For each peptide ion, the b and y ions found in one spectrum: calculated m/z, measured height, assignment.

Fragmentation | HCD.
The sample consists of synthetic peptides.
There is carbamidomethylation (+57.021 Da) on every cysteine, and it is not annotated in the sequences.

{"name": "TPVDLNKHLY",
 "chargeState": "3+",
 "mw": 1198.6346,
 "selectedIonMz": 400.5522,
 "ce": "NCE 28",
 "peaks": [[182.081, 32, "y1"], [199.108, 12, "b2"], [295.165, 21, "y2"], [298.176, 3, "b3"], [337.685, 3, "y5^2"], [394.227, 25, "y6^2"], [413.203, 9, "b4"], [432.224, 19, "y3"], [451.740, 24, "y7^2"], [453.246, 5, "b8^2"], [501.274, 52, "y8^2"], [509.788, 3, "b9^2"], [526.287, 3, "b5"], [549.801, 100, "y9^2"], [560.319, 9, "y4"], [674.362, 12, "y5"], [768.425, 1, "b7"], [787.446, 16, "y6"], [902.473, 37, "y7"], [1001.541, 9, "y8"]]}

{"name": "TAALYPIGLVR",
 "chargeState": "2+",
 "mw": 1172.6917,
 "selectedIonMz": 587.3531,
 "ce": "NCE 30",
 "peaks": [[173.092, 23, "b2"], [175.119, 2, "y1"], [244.129, 46, "b3"], [327.719, 8, "y6^2"], [357.213, 15, "b4"], [409.250, 8, "y7^2"], [444.293, 4, "y4"], [520.277, 3, "b5"], [557.377, 3, "y5"], [654.430, 100, "y6"], [817.493, 51, "y7"], [930.577, 17, "y8"], [1001.614, 17, "y9"]]}

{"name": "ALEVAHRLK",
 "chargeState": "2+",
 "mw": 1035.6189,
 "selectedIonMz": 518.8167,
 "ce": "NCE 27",
 "peaks": [[147.113, 39, "y1"], [185.128, 65, "b2"], [260.197, 9, "y2"], [314.171, 65, "b3"], [362.235, 35, "y6^2"], [389.222, 9, "b7^2"], [413.239, 30, "b4"], [416.298, 22, "y3"], [426.756, 91, "y7^2"], [445.764, 22, "b8^2"], [483.298, 35, "y8^2"], [484.277, 9, "b5"], [553.357, 61, "y4"], [621.336, 13, "b6"], [624.394, 100, "y5"], [723.462, 74, "y6"], [777.437, 13, "b7"], [852.505, 74, "y7"]]}

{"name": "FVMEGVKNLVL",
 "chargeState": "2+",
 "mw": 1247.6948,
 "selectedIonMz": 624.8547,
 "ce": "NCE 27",
 "peaks": [[132.102, 23, "y1"], [231.170, 22, "y2"], [247.144, 61, "b2"], [378.185, 9, "b3"], [453.231, 14, "b8^2"], [501.786, 5, "y9^2"], [507.227, 8, "b4"], [509.773, 22, "b9^2"], [559.307, 3, "b10^2"], [564.249, 7, "b5"], [586.392, 13, "y5"], [663.317, 19, "b6"], [685.461, 3, "y6"], [742.482, 22, "y7"], [791.412, 8, "b7"], [905.455, 42, "b8"], [1002.565, 62, "y9"], [1018.539, 100, "b9"], [1101.634, 4, "y10"], [1117.607, 20, "b10"]]}

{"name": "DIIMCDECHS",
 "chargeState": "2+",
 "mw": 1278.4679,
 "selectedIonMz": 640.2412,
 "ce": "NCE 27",
 "peaks": [[229.118, 59, "b2"], [243.109, 8, "y2"], [342.202, 34, "b3"], [403.139, 9, "y3"], [404.123, 4, "y6^2"], [469.644, 15, "y7^2"], [473.243, 3, "b4"], [526.186, 19, "y8^2"], [532.182, 7, "y4"], [647.209, 18, "y5"], [807.240, 72, "y6"], [938.280, 100, "y7"], [1051.364, 45, "y8"], [1174.433, 1, "b9"]]}

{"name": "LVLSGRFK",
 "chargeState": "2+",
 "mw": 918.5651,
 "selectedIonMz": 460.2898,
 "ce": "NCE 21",
 "peaks": [[147.113, 2, "y1"], [213.160, 49, "b2"], [326.244, 6, "b3"], [354.214, 40, "y6^2"], [403.748, 13, "y7^2"], [413.276, 2, "b4"], [507.304, 7, "y4"], [594.336, 34, "y5"], [707.420, 100, "y6"], [773.467, 1, "b7"], [806.488, 4, "y7"]]}

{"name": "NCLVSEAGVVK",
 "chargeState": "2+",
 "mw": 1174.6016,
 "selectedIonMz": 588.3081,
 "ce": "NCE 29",
 "peaks": [[147.113, 9, "y1"], [246.181, 14, "y2"], [275.081, 100, "b2"], [345.250, 3, "y3"], [388.165, 62, "b3"], [402.271, 10, "y4"], [473.308, 18, "y5"], [487.233, 7, "b4"], [531.287, 5, "y10^2"], [602.351, 12, "y6"], [689.383, 94, "y7"], [788.451, 95, "y8"], [901.535, 66, "y9"], [1061.566, 1, "y10"]]}

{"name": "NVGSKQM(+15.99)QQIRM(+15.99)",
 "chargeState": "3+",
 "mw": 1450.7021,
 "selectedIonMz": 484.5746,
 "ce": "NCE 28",
 "peaks": [[214.119, 12, "b2"], [322.154, 4, "y2"], [435.238, 3, "y3"], [547.776, 3, "y8^2"], [563.297, 3, "y4"], [591.292, 5, "y9^2"], [619.803, 100, "y10^2"], [669.337, 4, "y11^2"], [691.356, 2, "y5"], [838.391, 1, "y6"], [966.450, 1, "y7"]]}